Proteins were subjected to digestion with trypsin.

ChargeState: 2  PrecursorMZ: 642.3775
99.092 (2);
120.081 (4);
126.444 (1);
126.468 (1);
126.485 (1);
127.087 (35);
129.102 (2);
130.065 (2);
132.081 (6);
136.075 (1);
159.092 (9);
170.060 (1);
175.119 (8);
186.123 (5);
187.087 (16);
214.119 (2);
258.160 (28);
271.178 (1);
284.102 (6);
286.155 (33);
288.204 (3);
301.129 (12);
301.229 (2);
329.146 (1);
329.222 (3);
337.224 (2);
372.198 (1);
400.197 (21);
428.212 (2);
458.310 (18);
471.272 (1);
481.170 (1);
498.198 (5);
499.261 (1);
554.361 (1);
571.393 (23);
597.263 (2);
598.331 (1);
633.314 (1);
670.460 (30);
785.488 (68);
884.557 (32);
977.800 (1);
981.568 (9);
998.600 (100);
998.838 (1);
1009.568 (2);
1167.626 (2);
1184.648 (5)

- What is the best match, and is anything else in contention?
  VWNVDVIGILR, near certain

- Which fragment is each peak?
  159.092	immonium W
175.119	y1+
186.123	internal NV-CO
214.119	internal NV
258.160	a2+
271.178	y2-NH3+
286.155	b2+
288.204	y2+
301.129	internal WN
329.146	internal NVD
400.197	b3+
428.212	internal NVDV
458.310	y4+
471.272	a4+
499.261	b4+
554.361	y5-NH3+
571.393	y5+
597.263	b5-NH3+
670.460	y6+
785.488	y7+
884.557	y8+
981.568	y9-NH3+
998.600	y9+

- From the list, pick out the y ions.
  y1, y2, y4, y5, y6, y7, y8 and y9.

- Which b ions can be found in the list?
  b2, b3 and b4.

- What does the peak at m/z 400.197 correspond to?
  The peak at m/z 400.197 is assigned to b3+, which represents the first 3 residues (VWN), charge 1+.

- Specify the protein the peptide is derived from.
  Glycoside hydrolase family 5 protein (SMACR_03672, A0A8S9A4M6), residues 443 to 453.